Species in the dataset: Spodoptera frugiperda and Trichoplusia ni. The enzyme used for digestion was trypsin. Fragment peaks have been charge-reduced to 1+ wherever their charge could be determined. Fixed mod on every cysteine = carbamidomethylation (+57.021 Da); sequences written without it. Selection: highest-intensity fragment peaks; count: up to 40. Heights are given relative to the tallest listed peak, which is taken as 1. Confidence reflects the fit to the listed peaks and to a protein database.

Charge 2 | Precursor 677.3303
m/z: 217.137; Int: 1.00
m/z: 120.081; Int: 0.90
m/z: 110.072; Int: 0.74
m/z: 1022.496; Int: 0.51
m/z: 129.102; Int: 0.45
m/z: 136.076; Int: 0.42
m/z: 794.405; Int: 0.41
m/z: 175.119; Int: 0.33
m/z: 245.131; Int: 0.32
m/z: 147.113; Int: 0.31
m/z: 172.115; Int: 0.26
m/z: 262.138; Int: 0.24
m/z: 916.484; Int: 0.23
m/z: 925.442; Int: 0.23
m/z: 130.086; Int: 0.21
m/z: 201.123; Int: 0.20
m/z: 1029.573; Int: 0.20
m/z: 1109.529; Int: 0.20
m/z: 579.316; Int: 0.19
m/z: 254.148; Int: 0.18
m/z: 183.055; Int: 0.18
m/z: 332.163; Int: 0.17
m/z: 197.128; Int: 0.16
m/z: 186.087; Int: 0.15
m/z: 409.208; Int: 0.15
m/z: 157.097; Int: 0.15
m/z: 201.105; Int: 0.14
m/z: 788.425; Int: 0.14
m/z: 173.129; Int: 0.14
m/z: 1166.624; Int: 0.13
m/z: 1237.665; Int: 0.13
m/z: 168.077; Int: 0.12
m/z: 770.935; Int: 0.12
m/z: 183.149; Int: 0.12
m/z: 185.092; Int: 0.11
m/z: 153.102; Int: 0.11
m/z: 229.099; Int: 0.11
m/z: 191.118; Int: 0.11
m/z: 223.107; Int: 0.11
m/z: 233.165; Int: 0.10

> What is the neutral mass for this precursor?
By the relation M = (m/z − 1.00728) × 2, M is 1352.646 Da.

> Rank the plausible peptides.
1. MLSPMSQGLFDK [99%]

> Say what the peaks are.
147.113 y1 +K; 262.138 y2 +D; 409.208 y3 +F; 579.316 y5 +GL; 794.405 y7 +SQ; 925.442 y8 +M; 1022.496 y9 +P; 1109.529 y10 +S; 245.131 b2 +ML; 332.163 b3 +S; 129.102 y1-H2O; 130.086 y1-NH3; 217.137 a2; 157.097 SP-CO internal; 173.129 LS-CO internal; 185.092 SP internal; 186.087 QG internal; 201.105 PM-CO internal; 201.123 LS internal; 229.099 PM internal; 120.081 imm(F)

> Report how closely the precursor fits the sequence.
From the calculated m/z, 677.3307, an error of -0.6 ppm follows.

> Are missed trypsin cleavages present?
No missed cleavages.

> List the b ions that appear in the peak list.
b2 and b3.

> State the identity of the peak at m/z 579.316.
The m/z 579.316 peak is y5, meaning the last 5 residues (GLFDK), charge 1+.